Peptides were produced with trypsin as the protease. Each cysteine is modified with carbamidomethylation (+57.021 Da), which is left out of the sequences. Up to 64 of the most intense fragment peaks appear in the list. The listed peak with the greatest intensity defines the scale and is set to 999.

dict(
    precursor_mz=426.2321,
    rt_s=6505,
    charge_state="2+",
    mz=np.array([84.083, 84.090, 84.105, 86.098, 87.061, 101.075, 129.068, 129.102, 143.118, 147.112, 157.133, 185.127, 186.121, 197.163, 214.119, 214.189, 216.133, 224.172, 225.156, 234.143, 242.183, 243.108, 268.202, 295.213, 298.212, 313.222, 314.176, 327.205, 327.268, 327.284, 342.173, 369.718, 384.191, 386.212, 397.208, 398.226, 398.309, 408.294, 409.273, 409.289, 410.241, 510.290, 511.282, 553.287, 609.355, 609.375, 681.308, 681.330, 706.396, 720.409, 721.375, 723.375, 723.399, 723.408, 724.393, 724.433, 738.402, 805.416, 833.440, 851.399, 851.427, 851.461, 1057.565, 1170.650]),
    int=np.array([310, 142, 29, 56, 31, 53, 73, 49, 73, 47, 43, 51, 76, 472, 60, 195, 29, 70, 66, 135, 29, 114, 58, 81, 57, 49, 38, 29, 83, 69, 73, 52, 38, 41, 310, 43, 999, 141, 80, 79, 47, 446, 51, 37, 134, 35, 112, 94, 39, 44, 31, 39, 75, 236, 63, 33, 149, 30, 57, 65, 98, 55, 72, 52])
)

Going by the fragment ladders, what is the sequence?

The precursor's neutral mass is 850.450 Da, given m/z 426.2321 and charge 2+.

Stepping through the y ions from the C-terminus, beginning from water plus a proton (19.018):
y1 147.112: +128.094 = K
y2 234.143: +87.031 = S
y3 397.208: +163.065 = Y
y4 510.290: +113.082 = L/I
y5 609.355: +99.065 = V
y6 723.399: +114.044 = N
What remains between the final y ion and the whole peptide (MH+)? 128.06 = a gap that fits Q, or A + G (order open)

Reading the b ions from the N-terminus, with a proton (1.007) as the start:
b? 129.068: +128.061 = a gap that fits Q, or A + G (order open)
b? 243.108: +114.040 = N
b? 342.173: +99.065 = V

Combined: (128.061 Da)NVLYSK. These steps give only the mass of each gap. L is written for L/I.

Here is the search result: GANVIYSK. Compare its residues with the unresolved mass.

128.061 = GA (calculated 128.059)
The whole peptide comes to 850.455 Da, against 850.450 measured.

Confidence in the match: 0.99
Ions assigned: L/I immonium 86.10, b2 129.07, y1-H2O 129.10, y1 147.11, y2-H2O 216.13, y2 234.14, b3 243.11, b4 342.17, y3 397.21, y4 510.29, y5 609.36, y6 723.40, prec 851.46